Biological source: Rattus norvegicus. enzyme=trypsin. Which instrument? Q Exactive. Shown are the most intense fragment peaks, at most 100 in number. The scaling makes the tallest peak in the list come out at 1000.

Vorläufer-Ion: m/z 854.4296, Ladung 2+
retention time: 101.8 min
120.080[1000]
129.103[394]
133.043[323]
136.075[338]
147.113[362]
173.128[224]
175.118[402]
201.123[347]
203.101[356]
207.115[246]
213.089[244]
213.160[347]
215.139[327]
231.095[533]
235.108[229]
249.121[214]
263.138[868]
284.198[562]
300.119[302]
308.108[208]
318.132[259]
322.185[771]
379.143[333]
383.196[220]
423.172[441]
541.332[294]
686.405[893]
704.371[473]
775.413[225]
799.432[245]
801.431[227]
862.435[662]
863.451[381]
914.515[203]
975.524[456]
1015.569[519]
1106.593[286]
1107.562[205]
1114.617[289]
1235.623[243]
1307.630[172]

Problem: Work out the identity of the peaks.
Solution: 147.113 -> y1 +K; 686.405 -> y6; 801.431 -> y7 +D; 914.515 -> y8 +L; 1015.569 -> y9 +T; 1114.617 -> y10 +V; 231.095 -> b2 +TE; 318.132 -> b3 +S; 129.103 -> y1-H2O; 213.089 -> b2-H2O; 300.119 -> b3-H2O; 203.101 -> a2; 120.080 -> F immonium

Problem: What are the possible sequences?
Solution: TESFEVTLDPLSLEK (90%)

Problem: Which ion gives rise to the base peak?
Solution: The ion F immonium gives the peak at m/z 120.080; it corresponds to the immonium ion of phenylalanine.